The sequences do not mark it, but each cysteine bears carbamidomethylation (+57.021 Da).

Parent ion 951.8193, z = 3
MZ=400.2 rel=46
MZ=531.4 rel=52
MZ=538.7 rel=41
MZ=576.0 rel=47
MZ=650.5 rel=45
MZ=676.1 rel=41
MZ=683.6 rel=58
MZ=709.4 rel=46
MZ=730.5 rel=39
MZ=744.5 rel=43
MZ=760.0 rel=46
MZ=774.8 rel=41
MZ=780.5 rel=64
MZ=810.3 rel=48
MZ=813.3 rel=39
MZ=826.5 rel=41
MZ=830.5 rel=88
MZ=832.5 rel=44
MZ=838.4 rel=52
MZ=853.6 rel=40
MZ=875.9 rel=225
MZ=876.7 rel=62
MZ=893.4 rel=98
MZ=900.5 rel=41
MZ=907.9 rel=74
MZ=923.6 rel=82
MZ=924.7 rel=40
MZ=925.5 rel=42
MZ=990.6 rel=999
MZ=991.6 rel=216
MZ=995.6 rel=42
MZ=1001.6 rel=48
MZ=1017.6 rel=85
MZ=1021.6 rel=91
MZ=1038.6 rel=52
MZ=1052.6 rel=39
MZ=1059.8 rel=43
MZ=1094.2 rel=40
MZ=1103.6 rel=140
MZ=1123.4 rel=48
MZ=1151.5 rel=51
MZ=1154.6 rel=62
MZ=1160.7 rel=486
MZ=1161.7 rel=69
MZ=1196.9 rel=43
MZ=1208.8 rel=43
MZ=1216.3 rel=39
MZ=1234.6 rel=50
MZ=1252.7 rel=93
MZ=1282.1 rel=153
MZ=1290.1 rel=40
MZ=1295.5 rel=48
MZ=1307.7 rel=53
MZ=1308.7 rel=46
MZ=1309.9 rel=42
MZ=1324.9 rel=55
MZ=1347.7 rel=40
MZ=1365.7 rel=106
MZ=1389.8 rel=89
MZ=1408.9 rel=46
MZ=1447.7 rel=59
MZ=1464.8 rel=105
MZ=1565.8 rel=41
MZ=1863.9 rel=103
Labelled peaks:
780.5 → y6
990.6 → y8
1103.6 → y9
1160.7 → y10
1389.8 → y12
730.5 → b6
893.4 → b7
1123.4 → b9
1252.7 → b10
1365.7 → b11
1464.8 → b12
1565.8 → b13
875.9 → b15 2+
1863.9 → b16
1234.6 → b10-H2O
838.4 → b14-H2O 2+
923.6 → b16-H2O 2+
1094.2 → b19-H2O 2+
991.6 → y8 iso1
1161.7 → y10 iso1
Candidate peptides:
  TIQEEEYTEELVTQGLPLMFEILK - 90%
Theoretical neutral mass: 2852.4405 Da; Cleavages seen: 11 of 23; Observed mass: 2852.436 Da; Order not shown by the fragments: T1-E6, T8-E9, P17-L18, M19-K24

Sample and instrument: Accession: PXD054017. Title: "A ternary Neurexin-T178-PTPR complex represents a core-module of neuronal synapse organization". The study's record names Mus musculus and Rattus norvegicus. Sample details: material: brain membrane fraction; treatment: affinity purification with anti-NRX1A; method: Orbitrap Elite, CID top10. Digestion protease: trypsin. Fragment masses are of low resolution, good to about 0.5 m/z.